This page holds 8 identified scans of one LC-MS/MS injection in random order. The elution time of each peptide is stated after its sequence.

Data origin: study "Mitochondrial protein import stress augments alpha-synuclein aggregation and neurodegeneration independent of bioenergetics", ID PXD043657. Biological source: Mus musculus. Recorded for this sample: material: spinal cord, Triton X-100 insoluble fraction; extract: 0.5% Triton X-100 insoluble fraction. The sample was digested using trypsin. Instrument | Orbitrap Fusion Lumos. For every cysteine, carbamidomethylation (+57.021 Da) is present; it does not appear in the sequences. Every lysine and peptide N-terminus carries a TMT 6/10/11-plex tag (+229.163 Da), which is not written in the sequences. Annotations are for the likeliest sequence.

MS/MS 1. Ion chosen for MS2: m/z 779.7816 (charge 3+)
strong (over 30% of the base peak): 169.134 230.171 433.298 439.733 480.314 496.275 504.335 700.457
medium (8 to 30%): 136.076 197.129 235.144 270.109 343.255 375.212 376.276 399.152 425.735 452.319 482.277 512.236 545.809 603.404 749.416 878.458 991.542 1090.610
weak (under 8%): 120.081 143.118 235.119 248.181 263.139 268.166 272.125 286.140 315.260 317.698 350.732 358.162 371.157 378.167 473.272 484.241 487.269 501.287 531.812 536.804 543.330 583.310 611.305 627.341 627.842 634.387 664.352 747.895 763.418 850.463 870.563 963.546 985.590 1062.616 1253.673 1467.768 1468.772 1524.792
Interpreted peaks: y1 +K = 376.276; y2 +G = 433.298; y3 +A = 504.335; y4 +V = 603.404; y5 +P = 700.457; y5^2 = 350.732; y7 +GI = 870.563; y8 +D = 985.590; b1 +L = 343.255; b2 +H = 480.314; b4 +PG = 634.387; b4^2 = 317.698; b5 +D = 749.416; b5^2 = 375.212; b6 +E = 878.458; b6^2 = 439.733; b7 +L = 991.542; b7^2 = 496.275; b8 +V = 1090.610; b8^2 = 545.809; b9 +Y = 1253.673; b9^2 = 627.341; b11 +VD = 1467.768; b12 +G = 1524.792; b7-18^2 = 487.269; b8-18^2 = 536.804; a1 = 315.260; a2 = 452.319; a6 = 850.463; a7 = 963.546; a8 = 1062.616; internal PV-28 = 169.134; internal PV = 197.129; internal HP = 235.119; internal VY-28 = 235.144; internal VY = 263.139; internal GIP = 268.166; internal PGD = 270.109; internal VDG = 272.125; internal DGI = 286.140; internal DEL = 358.162; internal YVD = 378.167; internal PGDE = 399.152; internal PGDEL = 512.236; internal PGDELV = 611.305; Imm-Y = 136.076; intact tag = 230.171; b9^2 iso1 = 627.842; b11 iso1 = 1468.772
Assignment: LHPGDELVYVDGIPVAGK, high, 99%
Retention time: 104.1 min

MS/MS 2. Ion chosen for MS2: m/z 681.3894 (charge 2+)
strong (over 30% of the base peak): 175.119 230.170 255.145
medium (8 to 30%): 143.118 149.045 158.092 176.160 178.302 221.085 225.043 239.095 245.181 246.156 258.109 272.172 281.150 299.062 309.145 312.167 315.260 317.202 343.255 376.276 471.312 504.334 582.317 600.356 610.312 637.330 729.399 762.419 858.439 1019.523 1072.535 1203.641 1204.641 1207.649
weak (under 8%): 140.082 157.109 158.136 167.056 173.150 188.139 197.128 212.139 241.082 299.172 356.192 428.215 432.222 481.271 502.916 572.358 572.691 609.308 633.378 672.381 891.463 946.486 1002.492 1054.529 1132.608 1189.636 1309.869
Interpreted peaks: y1 +K = 376.276; y2 +Q = 504.334; y3 +E = 633.378; y4 +E = 762.419; y5 +E = 891.463; y6 +Q = 1019.523; b1 +L = 343.255; b2 +Q = 471.312; b3 +E = 600.356; b4 +E = 729.399; b5 +E = 858.439; y6-17 = 1002.492; a1 = 315.260; a3 = 572.358; precursor-18^2 = 672.381; intact tag = 230.170
Assignment: LQEEEQK, high, 99%
Retention time: 48.6 min

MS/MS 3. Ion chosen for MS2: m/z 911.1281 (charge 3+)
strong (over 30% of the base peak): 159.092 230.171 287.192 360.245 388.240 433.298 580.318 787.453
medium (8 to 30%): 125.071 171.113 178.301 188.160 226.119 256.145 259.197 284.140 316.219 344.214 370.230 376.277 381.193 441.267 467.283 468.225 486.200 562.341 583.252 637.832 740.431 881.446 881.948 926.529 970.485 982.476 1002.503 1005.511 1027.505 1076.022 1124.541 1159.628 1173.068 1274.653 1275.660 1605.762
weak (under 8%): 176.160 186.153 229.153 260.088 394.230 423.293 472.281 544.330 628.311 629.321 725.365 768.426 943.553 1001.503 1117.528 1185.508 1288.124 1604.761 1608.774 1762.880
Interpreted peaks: y1 +K = 376.277; y2 +G = 433.298; y3 +E = 562.341; y5 +PQ = 787.453; y5^2 = 394.230; y6 +R = 943.553; y6^2 = 472.281; y8 +SE = 1159.628; y8^2 = 580.318; y9 +D = 1274.653; y9^2 = 637.832; y14^2 = 881.446; y16^2 +SD = 982.476; b1 +G = 287.192; b2 +T = 388.240; b5 +PPW = 768.426; b7 +SD = 970.485; b8 +G = 1027.505; y3-18 = 544.330; y6-17 = 926.529; y9-17^2 = 629.321; b2-18 = 370.230; b3-18 = 467.283; a1 = 259.197; a2 = 360.245; a5 = 740.431; internal GL = 171.113; internal PQ = 226.119; internal PW-28 = 256.145; internal SDG = 260.088; internal PW = 284.140; internal PPW = 381.193; internal PPWS = 468.225; internal PWSD = 486.200; internal PPWSD = 583.252; Imm-W = 159.092; intact tag = 230.171; y14^2 iso1 = 881.948; y9 iso1 = 1275.660
Assignment: GTPPWSDGLTTDDSERPQEGK, high, 99%
Retention time: 83.2 min

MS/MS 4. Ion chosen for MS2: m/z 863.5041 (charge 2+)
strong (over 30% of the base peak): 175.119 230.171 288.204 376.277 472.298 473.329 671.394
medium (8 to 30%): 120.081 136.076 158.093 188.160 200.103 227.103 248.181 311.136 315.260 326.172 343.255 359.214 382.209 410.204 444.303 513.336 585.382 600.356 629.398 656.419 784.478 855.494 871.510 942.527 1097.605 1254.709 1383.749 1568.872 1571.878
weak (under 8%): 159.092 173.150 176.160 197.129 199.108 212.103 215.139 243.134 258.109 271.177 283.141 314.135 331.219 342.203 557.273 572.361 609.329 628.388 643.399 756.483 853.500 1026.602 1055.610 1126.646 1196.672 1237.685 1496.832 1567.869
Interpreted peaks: y1 +R = 175.119; y2 +L = 288.204; y5 +VLE = 629.398; y7 +PE = 855.494; y8 +S = 942.527; y9 +L = 1055.610; y10 +A = 1126.646; y11 +Q = 1254.709; y12 +E = 1383.749; b1 +L = 343.255; b2 +E = 472.298; b3 +Q = 600.356; b4 +A = 671.394; b5 +L = 784.478; b6 +S = 871.510; b8 +PE = 1097.605; b9 +V = 1196.672; y1-17 = 158.093; y2-17 = 271.177; y11-17 = 1237.685; b6-18 = 853.500; a1 = 315.260; a2 = 444.303; a3 = 572.361; a4 = 643.399; a5 = 756.483; internal PE-28 = 199.108; internal QA = 200.103; internal LE-28 = 215.139; internal PE = 227.103; internal LE = 243.134; internal EQ = 258.109; internal SPE = 314.135; internal PEV = 326.172; internal EVL = 342.203; intact tag = 230.171
Assignment: LEQALSPEVLELR, high, 99%
Retention time: 108.7 min

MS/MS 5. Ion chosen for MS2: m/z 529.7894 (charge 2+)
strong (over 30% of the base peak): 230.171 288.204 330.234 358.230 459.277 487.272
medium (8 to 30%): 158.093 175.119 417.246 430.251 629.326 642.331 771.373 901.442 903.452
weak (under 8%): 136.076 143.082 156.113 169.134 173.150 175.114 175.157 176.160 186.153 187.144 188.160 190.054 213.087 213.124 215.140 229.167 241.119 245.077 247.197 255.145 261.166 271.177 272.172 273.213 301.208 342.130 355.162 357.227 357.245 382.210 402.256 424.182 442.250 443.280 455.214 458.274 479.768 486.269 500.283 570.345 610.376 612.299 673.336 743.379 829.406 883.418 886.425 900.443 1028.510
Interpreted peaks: y1 +R = 175.119; y2 +L = 288.204; y3 +E = 417.246; y5 +PD = 629.326; b1 +A = 301.208; b2 +E = 430.251; b4 +PD = 642.331; b5 +E = 771.373; y1-17 = 158.093; y2-17 = 271.177; y5-17 = 612.299; a1 = 273.213; a2 = 402.256; a5 = 743.379; internal EPD = 342.130; internal PDEL = 455.214; intact tag = 230.171
Assignment: AEPDELR, high, 98%
Retention time: 36.0 min

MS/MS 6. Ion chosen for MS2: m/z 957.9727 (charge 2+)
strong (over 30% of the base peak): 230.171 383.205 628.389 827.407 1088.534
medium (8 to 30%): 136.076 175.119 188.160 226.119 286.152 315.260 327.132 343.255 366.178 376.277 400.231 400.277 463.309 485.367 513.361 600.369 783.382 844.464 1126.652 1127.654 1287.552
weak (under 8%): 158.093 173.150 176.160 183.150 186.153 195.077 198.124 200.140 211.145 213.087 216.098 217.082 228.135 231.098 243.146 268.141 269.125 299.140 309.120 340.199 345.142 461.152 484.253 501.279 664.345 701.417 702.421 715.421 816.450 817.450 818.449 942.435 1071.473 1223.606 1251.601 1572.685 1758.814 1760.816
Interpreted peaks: y1 +R = 175.119; y3 +PQ = 400.231; y4 +T = 501.279; y5 +Y = 664.345; y6 +Y = 827.407; y7 +D = 942.435; y8 +E = 1071.473; y10 +SE = 1287.552; y13 +GLD = 1572.685; b1 +L = 343.255; b2 +G = 400.277; b3 +L = 513.361; b4 +D = 628.389; b5 +S = 715.421; b6 +E = 844.464; b8 +ED = 1088.534; b9 +Y = 1251.601; y1-17 = 158.093; y2-17 = 286.152; y3-17 = 383.205; y4-17 = 484.253; a1 = 315.260; a3 = 485.367; a9 = 1223.606; internal PQ-28 = 198.124; internal SE = 217.082; internal PQ = 226.119; internal DSEE = 461.152; Imm-Y = 136.076; intact tag = 230.171
Assignment: LGLDSEEDYYTPQR, high, 99%
Retention time: 87.9 min

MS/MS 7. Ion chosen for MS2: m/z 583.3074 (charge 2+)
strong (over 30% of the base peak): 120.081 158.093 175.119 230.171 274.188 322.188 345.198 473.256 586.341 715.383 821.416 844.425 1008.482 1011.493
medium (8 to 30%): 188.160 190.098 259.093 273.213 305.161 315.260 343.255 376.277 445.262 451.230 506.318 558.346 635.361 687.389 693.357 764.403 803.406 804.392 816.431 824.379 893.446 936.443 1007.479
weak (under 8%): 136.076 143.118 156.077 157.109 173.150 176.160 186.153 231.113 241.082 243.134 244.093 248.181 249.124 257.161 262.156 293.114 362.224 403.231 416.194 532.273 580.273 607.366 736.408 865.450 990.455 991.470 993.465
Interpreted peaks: y1 +R = 175.119; y2 +F = 322.188; y3 +E = 451.230; y4 +E = 580.273; y5 +L = 693.357; y6 +Q = 821.416; b1 +D = 345.198; b2 +Q = 473.256; b3 +L = 586.341; b4 +E = 715.383; b5 +E = 844.425; y1-18 = 157.109; y1-17 = 158.093; y2-17 = 305.161; y6-18 = 803.406; y6-17 = 804.392; a2 = 445.262; a3 = 558.346; a4 = 687.389; a5 = 816.431; internal EE-18 = 241.082; internal LE = 243.134; internal EE = 259.093; Imm-F = 120.081; intact tag = 230.171
Assignment: DQLEEFR, high, 99%
Likely co-fragmented peptide: IYEEEVR (2+, m/z 583.82): y2 = 274.188; y3 = 403.231; b2 = 506.318; y4 = 532.273; b3 = 635.361; b4 = 764.403; y6 = 824.379; b5 = 893.446
Retention time: 66.4 min

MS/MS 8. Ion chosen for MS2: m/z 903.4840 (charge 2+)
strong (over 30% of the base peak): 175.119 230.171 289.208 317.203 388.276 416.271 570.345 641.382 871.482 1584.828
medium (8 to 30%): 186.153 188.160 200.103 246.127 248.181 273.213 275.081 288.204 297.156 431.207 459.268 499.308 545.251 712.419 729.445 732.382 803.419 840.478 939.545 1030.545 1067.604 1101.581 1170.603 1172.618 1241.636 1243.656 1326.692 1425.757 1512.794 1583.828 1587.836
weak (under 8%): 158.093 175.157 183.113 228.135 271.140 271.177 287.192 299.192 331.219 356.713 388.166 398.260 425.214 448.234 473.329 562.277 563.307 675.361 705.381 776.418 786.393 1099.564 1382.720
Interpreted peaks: y1 +R = 175.119; y2 +L = 288.204; y3 +C = 448.234; y4 +N = 562.277; y5 +L = 675.361; y6 +G = 732.382; y7 +A = 803.419; y9 +QV = 1030.545; y10 +A = 1101.581; y11 +A = 1172.618; y12 +A = 1243.656; b1 +S = 317.203; b2 +V = 416.271; b3 +M(+15.99) = 563.307; b5 +AA = 705.381; b6 +A = 776.418; y1-17 = 158.093; y2-17 = 271.177; y3-17 = 431.207; y4-17 = 545.251; y7-17 = 786.393; y13-64 = 1326.692; y14-64 = 1425.757; b2-18 = 398.260; b3-64 = 499.308; b4-64 = 570.345; b5-64 = 641.382; b6-64 = 712.419; b7-64 = 840.478; b8-64 = 939.545; b10-64 = 1067.604; a1 = 289.208; a2 = 388.276; precursor-64^2 = 871.482; internal AQ = 200.103; internal QV = 228.135; internal AAQ = 271.140; internal NC = 275.081; internal LNC = 388.166; intact tag = 230.171
Assignment: SVM(+15.99)AAAQVAGLNCLR, high, 99%
Retention time: 77.2 min